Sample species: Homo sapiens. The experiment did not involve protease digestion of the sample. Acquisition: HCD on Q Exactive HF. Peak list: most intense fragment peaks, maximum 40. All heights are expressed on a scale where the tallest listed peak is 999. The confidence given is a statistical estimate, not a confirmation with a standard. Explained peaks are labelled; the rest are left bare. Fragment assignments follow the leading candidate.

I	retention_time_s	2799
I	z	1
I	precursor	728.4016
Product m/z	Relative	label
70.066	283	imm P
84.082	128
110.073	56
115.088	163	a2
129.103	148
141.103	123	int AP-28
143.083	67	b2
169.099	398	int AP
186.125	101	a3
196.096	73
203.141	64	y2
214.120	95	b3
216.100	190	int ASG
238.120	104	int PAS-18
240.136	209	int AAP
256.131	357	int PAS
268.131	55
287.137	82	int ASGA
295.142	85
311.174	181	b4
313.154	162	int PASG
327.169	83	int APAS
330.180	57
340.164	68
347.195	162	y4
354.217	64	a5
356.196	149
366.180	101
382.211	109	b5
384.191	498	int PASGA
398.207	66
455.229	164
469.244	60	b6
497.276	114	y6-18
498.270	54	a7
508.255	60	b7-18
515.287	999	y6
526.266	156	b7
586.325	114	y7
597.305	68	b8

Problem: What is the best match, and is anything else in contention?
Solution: AAAPASGAL
Posterior probability: 99%
Alternatives: none

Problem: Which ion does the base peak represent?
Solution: For m/z 515.287, the assignment is y6: the last 6 residues (PASGAL), charge 1+.

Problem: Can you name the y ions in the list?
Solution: y2, y4, y6 and y7.

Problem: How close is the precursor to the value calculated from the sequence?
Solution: Error +10.8 ppm vs. calculated m/z 728.3937.